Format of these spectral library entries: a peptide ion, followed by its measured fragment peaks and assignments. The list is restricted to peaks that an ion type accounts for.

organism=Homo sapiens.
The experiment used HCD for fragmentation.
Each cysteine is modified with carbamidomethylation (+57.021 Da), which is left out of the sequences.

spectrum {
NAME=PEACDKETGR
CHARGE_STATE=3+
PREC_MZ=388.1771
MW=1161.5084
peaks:
102.055 42.2 Imm-E
133.043 32.9 Imm-C(cam)
158.092 27.2 y1-NH3
175.119 66.3 y1
199.108 64.7 a2
227.103 47.3 b2
232.141 26.6 y2
298.139 30.0 b3
333.188 89.1 y3
433.195 36.4 y7++
444.219 31.0 y4-H2O
462.230 100.0 y4
468.713 30.6 y8++
524.228 35.9 y9-H2O++
590.325 47.4 y5
705.355 48.6 y6
865.383 28.2 y7
}
Est. probability: 0.99

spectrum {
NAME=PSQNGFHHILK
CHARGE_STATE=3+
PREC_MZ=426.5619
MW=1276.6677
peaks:
110.071 97.0 Imm-H
120.080 35.5 Imm-F
129.102 100.0 y1-H2O
130.086 97.0 y1-NH3
147.112 97.3 y1
157.096 38.2 a2
185.092 19.3 b2
198.086 10.6 SQ-H2O internal
216.097 35.9 SQ internal
223.155 25.4 HI-CO internal
242.186 12.5 y2-H2O
251.149 40.3 HI internal
260.196 51.3 y2
275.123 22.0 HH internal
295.139 13.2 b3-H2O
324.202 13.2 y5++
373.278 21.1 y3
388.207 13.6 HHI internal
444.692 12.3 b8-NH3++
453.202 58.5 b8++
510.338 34.1 y4
538.787 12.0 y9-NH3++
590.813 13.5 y10++
647.395 27.8 y5
751.313 13.6 b7-NH3
768.339 39.2 b7
905.400 17.7 b8
965.532 18.5 y8
}
Est. probability: 0.99

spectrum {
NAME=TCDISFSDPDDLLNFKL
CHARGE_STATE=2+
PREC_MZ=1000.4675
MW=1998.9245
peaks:
201.123 18.6 IS internal
229.118 14.4 DI internal
260.196 20.6 y2
262.085 37.6 b2
377.112 100.0 b3
521.311 18.2 y4
634.392 15.4 y5
1074.578 82.2 y9
1276.639 39.1 y11
1423.724 24.5 y12
1510.743 65.7 y13
1738.862 15.3 y15
}
Est. probability: 0.99